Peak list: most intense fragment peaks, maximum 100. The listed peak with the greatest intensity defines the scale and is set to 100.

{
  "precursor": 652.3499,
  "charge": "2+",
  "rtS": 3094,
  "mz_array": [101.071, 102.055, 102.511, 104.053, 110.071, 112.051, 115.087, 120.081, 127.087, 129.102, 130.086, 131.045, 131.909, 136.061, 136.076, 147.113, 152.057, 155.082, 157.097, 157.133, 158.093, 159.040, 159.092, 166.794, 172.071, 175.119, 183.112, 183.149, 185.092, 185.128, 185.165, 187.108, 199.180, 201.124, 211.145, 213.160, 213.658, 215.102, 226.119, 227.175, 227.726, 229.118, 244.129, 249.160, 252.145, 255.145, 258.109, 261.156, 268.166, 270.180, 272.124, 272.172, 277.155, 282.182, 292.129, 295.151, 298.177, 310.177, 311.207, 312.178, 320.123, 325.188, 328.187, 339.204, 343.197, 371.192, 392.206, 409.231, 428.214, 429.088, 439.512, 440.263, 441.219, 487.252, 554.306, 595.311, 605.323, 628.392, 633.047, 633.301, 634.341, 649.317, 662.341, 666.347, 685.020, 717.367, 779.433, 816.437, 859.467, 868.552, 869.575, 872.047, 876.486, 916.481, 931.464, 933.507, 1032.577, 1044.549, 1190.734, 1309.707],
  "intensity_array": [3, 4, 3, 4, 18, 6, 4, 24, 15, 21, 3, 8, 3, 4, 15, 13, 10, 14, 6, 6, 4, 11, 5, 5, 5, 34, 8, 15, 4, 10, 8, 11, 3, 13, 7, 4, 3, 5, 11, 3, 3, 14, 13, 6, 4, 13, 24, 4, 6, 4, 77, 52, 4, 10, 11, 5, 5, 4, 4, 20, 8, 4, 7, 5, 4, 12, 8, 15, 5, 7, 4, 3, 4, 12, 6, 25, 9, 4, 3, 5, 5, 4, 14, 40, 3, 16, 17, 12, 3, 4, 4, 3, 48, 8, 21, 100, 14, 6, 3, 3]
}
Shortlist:
1) [Carbamyl]-DLVGPLAWHPR (prob. 99%)
Mods: carbamylation on the N-terminus
Chemical formula: C60H90N18O15
Calculated mass: 1302.6833 Da
Explained intensity: 61%
Backbone bonds with an ion: 10 of 10
Taxon: Homo sapiens
Precursor neutral mass: 1302.685 Da
Order taken from the database: none
Peak labels:
m/z 933.507: y8
m/z 272.124: b2
m/z 272.172: y2
m/z 876.486: y7
m/z 666.347: y5
m/z 175.119: y1
m/z 595.311: y4
m/z 129.102: internal VG-CO
m/z 110.071: imm(H)
m/z 779.433: y6
m/z 183.149: internal PL-CO
m/z 127.087: internal GP-CO
m/z 409.231: y3
m/z 155.082: internal GP
m/z 1032.577: y9
m/z 255.145: y2-NH3
m/z 244.129: a2
m/z 371.192: b3
m/z 159.040: b1
m/z 282.182: internal PLA
m/z 185.128: internal LA
m/z 605.323: internal PLAWH
m/z 131.045: a1
m/z 392.206: y3-NH3
m/z 185.165: internal LV-CO
m/z 916.481: y8-NH3
m/z 211.145: internal PL
m/z 268.166: internal GPL
m/z 157.097: internal VG
m/z 157.133: internal LA-CO
m/z 159.092: imm(W)
m/z 339.204: internal GPLA
m/z 428.214: b4
m/z 213.160: internal LV
m/z 649.317: y5-NH3
m/z 270.180: internal LVG
m/z 343.197: a3
m/z 158.093: y1-NH3

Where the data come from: Sample: Homo sapiens. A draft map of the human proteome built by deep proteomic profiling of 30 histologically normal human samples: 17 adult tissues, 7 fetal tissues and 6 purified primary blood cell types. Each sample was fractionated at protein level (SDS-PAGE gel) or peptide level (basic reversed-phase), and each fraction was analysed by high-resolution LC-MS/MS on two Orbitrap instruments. Experimental condition: clinical group: histologically normal; time: adult; material: CD4+ T cells; extract: basic reversed-phase peptide fractionation; method: basic reversed-phase fractionation, LTQ Orbitrap Velos; fraction: 15. The proteins were cleaved with trypsin. Peptides were fragmented with HCD.